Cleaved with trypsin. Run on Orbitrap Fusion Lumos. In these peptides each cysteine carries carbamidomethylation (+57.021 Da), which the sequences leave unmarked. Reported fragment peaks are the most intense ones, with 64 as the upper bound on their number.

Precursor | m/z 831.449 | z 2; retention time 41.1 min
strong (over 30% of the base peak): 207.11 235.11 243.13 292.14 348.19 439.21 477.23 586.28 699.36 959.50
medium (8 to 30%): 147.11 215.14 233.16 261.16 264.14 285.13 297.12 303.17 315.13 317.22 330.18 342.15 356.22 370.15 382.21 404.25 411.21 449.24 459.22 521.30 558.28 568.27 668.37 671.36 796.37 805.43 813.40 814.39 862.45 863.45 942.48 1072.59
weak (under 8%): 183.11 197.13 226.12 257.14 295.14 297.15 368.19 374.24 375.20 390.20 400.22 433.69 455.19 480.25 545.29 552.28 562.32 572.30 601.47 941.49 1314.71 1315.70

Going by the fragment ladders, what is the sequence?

For the precursor at m/z 831.449 in charge state 2+, the neutral mass is 1660.883 Da.

The y-ion series, read from the C-terminus, with a start of 19.018 (water plus a proton):
y1 147.11: +128.09 = K
y2 261.16: +114.05 = N
y3 374.24: +113.08 = L/I
y4 521.30: +147.06 = F
y5 668.37: +147.07 = F
y6 805.43: +137.06 = H
y7 862.45: +57.02 = G
y8 959.50: +97.05 = P
y9 1072.59: +113.09 = L/I
y11 1314.71: +242.12 = perhaps E + L/I, or K + N, or N + Q (order unknown)
From the last y ion to the intact peptide (MH+): 347.18 = a gap, left open

b ions in order from the N-terminus, measured from a proton (1.007):
b2 235.11: +234.10 = perhaps A + Y, or F + S, or H + P (order unknown)
b3 348.19: +113.08 = L/I
b4 477.23: +129.04 = E

From b 477.23, y 1072.59 and the neutral mass: 113.08 = L/I

What the steps support is [gap 234.10]LELLPGHFFLNK; they leave the rest open. Leu and Ile weigh the same, so both are written L.

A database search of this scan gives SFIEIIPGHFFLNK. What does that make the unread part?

- SF: calculated 234.100, observed 234.10
The peptide's calculated mass is 1660.898 Da.

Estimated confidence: 99%
Peak annotations:
147.11  y1
207.11  a2
215.14  int(IE-CO)
235.11  b2
243.13  int(IE)
257.14  int(HF-CO)
261.16  y2
285.13  int(HF)
292.14  int(PGH)
295.14  int(FF)
330.18  b3-H2O
342.15  int(GHF)
348.19  b3
356.22  int(IEI)
374.24  y3
375.20  int(FLN)
390.20  int(FIE)
439.21  int(PGHF)
449.24  a4
459.22  b4-H2O
477.23  b4
480.25  y8^2
521.30  y4
572.30  b5-H2O
586.28  int(PGHFF)
668.37  y5
699.36  int(PGHFFL)
805.43  y6
862.45  y7
942.48  y8-NH3
959.50  y8
1072.59  y9
1314.71  y11
1315.70  y11 iso1